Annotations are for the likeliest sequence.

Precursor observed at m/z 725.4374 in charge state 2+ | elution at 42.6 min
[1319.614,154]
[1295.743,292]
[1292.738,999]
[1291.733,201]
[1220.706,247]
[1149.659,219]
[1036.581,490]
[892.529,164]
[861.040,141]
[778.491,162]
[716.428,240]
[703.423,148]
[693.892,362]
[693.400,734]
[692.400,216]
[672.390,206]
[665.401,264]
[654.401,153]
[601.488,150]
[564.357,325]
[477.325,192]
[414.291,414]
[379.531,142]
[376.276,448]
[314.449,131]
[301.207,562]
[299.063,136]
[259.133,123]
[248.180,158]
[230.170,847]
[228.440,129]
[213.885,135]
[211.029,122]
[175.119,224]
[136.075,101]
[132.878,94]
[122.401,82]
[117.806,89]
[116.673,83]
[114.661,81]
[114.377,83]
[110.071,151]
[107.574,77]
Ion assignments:
376.276 y1
477.325 y2
564.357 y3
665.401 y4
778.491 y5
892.529 y6
1036.581 y8
1149.659 y9
301.207 b1
414.291 b2
672.390 b5
716.428 prec-H2O^2
230.170 cleaved tag
Ranking:
- [TMT6plex]-ALGSNLTSTK[TMT6plex]: 99%
Mods: a TMT 6/10/11-plex tag on the N-terminus and a TMT 6/10/11-plex tag on K10
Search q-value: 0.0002
Protein: Spectrin repeat containing nuclear envelope protein 2 (SYNE2, A0ABI7ZTI8)
Residues: 3406-3415
Organism: Felis catus
Stretches of unproven order: G3-S4

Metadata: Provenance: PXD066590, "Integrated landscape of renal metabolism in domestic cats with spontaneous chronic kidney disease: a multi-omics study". The sample material stems from Felis catus. Sample conditions: material: kidney medulla. Proteins were cut into peptides with trypsin. Note that the instrument was Orbitrap Fusion Lumos.